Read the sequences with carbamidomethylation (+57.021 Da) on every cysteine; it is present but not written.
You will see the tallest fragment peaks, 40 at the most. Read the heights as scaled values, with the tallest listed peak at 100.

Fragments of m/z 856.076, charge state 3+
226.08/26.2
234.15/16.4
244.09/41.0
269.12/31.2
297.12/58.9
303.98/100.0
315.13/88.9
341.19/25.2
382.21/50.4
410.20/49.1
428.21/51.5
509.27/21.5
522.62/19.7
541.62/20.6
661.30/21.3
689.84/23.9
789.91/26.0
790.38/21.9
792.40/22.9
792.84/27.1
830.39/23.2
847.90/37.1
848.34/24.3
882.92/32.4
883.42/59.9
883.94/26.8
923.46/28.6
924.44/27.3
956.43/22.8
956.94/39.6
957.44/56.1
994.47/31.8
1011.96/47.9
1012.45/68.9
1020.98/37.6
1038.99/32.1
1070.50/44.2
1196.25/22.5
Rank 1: ENALVQM[Oxidation]ADGSQAQLAMSHLNGHK
Confidence: 90%
Mods: oxidation on M7; Bonds covered: 10 of 23; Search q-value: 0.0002; Taxon: Bos taurus; Precursor neutral mass: 2565.206 Da
Assigned peaks: {"226.08": "b2-18", "244.09": "b2", "297.12": "b3-18", "315.13": "b3", "341.19": "y3", "410.20": "b4-18", "428.21": "b4", "509.27": "b5-18", "789.91": "y15^2+", "792.40": "y7", "882.92": "y17^2+", "883.42": "y17^2+ iso1", "923.46": "y8", "924.44": "y18-64^2+", "956.43": "y18^2+", "994.47": "y9", "1011.96": "y19-17^2+", "1012.45": "y19-17^2+ iso1"}

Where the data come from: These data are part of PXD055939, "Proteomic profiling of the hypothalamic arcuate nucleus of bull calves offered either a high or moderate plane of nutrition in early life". Sample from Bos taurus. Recorded for this sample: material: hypothalamic arcuate nucleus. Protease used: trypsin. Which instrument and fragmentation? Q Exactive HF and HCD.